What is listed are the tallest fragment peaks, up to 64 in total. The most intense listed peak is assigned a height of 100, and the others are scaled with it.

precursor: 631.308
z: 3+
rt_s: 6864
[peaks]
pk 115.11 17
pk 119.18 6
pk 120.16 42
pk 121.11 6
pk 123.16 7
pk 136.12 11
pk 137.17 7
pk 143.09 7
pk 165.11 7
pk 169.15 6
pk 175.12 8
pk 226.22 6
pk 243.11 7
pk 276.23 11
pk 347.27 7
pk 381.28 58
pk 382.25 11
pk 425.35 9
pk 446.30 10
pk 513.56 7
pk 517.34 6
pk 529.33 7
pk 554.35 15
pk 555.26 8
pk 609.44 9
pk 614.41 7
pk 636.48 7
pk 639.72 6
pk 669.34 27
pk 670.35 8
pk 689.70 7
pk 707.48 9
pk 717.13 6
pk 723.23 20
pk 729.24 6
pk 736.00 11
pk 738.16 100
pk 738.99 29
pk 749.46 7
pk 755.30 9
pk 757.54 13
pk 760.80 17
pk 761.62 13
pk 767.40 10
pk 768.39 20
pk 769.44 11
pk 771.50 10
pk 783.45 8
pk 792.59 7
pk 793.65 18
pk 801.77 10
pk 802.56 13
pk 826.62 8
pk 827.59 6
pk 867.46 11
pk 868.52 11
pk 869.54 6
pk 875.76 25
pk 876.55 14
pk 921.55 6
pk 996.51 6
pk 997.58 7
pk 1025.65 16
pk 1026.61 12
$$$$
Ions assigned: no ion series assigned
Assignment: unidentified
Precursor neutral mass: 1890.902 Da

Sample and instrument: Cleaved with trypsin. The instrument was Orbitrap Fusion, and the fragmentation method was HCD. The fragment scans are low resolution (about ±0.5 m/z).